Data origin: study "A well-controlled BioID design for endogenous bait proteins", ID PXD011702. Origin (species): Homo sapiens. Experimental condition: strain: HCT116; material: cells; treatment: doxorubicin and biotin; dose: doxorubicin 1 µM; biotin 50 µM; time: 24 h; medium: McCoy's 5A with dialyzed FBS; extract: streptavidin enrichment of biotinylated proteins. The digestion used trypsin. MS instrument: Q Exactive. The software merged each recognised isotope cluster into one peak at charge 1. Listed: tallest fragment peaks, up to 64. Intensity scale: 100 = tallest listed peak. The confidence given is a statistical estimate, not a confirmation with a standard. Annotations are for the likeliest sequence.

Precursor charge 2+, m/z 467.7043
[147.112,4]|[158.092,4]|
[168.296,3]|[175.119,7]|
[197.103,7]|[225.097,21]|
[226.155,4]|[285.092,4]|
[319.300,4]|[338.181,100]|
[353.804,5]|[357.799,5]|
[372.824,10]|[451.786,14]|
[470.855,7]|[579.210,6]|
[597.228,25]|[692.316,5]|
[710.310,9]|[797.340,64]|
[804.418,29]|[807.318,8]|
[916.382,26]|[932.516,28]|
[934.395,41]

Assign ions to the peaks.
[(158.09, "y1-NH3"), (175.12, "y1"), (197.10, "a2"), (225.10, "b2"), (338.18, "y2"), (579.21, "b5-H2O"), (597.23, "b5"), (710.31, "y5"), (797.34, "y6"), (934.40, "precursor")]

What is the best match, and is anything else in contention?
1. HSQEDYR [strong]

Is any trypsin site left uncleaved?
Zero missed sites.

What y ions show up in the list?
y1, y2, y5 and y6.

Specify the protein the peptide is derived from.
Inositol 1,4,5-trisphosphate-gated calcium channel ITPR3 (ITPR3, Q14573), residues 562 to 568.